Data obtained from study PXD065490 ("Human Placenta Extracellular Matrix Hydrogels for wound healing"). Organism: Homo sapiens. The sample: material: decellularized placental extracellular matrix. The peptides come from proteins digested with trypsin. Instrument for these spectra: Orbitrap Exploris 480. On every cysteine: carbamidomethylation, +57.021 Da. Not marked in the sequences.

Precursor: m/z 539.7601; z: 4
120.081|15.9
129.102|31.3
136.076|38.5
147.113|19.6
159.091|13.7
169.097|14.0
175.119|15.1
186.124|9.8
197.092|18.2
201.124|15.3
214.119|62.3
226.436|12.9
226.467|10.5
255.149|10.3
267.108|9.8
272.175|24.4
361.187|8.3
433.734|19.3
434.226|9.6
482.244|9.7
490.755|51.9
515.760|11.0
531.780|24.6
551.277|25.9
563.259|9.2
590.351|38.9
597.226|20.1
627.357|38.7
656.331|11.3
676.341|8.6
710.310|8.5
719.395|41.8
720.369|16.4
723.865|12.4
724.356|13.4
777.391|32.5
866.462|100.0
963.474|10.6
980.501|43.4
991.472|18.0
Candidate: HESENLYS[Dehydrated]IACDKPQQVR
How sure: 0.40
Identified fragments:
imm(Y) 136.076
y(1) 175.119
b(2) 267.108
y(8)²⁺ 515.760
y(9)²⁺ 551.277
b(5) 597.226
y(5) 627.357
b(6) 710.310
y(12)²⁺ 723.865